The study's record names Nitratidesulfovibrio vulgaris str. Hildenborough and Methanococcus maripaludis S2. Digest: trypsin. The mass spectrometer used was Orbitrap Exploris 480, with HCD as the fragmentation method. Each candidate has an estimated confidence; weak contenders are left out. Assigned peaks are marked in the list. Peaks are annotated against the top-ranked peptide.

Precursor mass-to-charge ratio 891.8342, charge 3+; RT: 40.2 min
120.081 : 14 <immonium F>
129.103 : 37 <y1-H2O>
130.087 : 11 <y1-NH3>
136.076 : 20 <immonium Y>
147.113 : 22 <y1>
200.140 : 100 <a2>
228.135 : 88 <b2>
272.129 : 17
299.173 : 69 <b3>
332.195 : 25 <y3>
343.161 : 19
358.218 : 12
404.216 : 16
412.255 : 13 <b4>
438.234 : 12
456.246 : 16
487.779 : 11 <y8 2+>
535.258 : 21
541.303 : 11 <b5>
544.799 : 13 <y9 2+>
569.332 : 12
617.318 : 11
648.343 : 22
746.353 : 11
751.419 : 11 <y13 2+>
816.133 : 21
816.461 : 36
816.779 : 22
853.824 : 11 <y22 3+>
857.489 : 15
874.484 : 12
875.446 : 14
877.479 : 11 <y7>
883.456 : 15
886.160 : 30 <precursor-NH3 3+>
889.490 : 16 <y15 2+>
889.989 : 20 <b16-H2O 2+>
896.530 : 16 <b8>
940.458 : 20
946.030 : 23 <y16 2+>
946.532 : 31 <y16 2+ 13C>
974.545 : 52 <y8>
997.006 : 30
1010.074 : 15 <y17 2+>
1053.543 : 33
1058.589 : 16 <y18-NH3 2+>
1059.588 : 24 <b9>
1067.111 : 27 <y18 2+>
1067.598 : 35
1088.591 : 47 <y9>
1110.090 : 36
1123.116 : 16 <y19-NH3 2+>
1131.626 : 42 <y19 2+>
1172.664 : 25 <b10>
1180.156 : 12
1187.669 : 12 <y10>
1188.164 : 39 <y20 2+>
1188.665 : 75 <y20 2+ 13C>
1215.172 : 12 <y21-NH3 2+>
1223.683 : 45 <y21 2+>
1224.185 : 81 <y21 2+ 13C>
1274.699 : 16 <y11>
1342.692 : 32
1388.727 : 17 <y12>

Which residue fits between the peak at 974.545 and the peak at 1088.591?
Between the peaks lies a gap of 114.046, matching asparagine (N), for which the residue mass is 114.043.

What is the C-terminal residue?
K (lysine).

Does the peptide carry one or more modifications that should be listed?
No, there is none to report.

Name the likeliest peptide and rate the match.
NLALENKLYLLNSVNPFRLEGQK
Match probability: 99%
Alternative assignments: none